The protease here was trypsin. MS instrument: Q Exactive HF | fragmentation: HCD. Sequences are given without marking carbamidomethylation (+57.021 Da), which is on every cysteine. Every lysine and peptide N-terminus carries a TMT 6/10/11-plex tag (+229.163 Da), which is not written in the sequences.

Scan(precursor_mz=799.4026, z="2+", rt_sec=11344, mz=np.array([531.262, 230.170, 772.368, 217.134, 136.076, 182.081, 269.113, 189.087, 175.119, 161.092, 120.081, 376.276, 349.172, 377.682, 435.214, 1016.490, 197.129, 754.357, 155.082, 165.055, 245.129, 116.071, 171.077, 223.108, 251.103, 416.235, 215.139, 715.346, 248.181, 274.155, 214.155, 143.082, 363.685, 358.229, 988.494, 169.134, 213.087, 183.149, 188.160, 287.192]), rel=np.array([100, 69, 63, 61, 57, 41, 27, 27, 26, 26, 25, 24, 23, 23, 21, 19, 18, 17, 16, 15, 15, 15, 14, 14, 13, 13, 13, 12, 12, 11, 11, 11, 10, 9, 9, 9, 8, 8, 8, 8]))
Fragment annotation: 120.081 (imm(F)) | 136.076 (imm(Y)) | 155.082 (internal GP) | 161.092 (internal TS-28) | 171.077 (internal TS-18) | 182.081 (y1) | 189.087 (internal TS) | 197.129 (internal LT-18) | 213.087 (internal DP) | 215.139 (internal LT) | 217.134 (internal PF-28) | 230.170 (intact tag) | 245.129 (internal PF) | 251.103 (y2-18) | 269.113 (y2) | 287.192 (b1) | 416.235 (b2) | 531.262 (b3) | 715.346 (b5) | 754.357 (b6-18) | 772.368 (b6) | 988.494 (a8) | 1016.490 (b8)
Candidate peptides:
  GEDPSGPFVLTSY - 99%
Calculated mass: 1596.7874 Da; Precursor error: +2.0 ppm; Explained intensity: 73%; Peptide ends: one end was not made by the enzyme; Residues the ladder does not order: P4-S5, P7-F8, V9-T11